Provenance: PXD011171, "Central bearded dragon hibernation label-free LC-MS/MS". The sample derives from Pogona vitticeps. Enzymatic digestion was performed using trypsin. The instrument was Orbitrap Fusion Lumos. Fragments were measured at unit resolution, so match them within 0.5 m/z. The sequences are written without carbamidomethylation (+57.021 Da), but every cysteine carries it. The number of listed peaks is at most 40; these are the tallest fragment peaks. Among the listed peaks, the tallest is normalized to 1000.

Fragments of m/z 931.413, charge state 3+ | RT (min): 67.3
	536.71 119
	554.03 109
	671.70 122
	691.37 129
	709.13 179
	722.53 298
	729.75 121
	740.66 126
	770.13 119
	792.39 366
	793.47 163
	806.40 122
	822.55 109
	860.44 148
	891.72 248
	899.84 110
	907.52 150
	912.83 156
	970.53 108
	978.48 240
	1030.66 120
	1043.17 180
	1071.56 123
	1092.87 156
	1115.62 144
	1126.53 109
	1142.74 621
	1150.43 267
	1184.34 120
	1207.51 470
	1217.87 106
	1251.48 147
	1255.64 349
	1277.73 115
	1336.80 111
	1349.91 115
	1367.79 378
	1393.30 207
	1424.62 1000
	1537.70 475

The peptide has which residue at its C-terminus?
The residue is arginine (R).

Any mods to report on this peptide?
No, none to report.

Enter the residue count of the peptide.
A total of 25 residues.

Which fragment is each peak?
y12 1424.62, b11 1142.74, y13 1537.70, y10 1207.51, y11 1367.79, y6 792.39, b12 1255.64, b7 722.53, y9 1150.43, y7 978.48, y24+++ 912.83, y19++ 1092.87, y5 691.37, b10 1071.56

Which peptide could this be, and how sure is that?
GHDAPMIAYDAILGCGGDWTELCNR, very high

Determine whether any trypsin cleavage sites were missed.
The peptide contains none.

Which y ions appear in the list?
y5, y6, y7, y9, y10, y11, y12, y13, y19 and y24.

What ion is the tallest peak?
The ion at m/z 1424.62 is y12, corresponding to the last 12 residues (GCGGDWTELCNR), charge 1+.

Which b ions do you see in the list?
b7, b10, b11 and b12.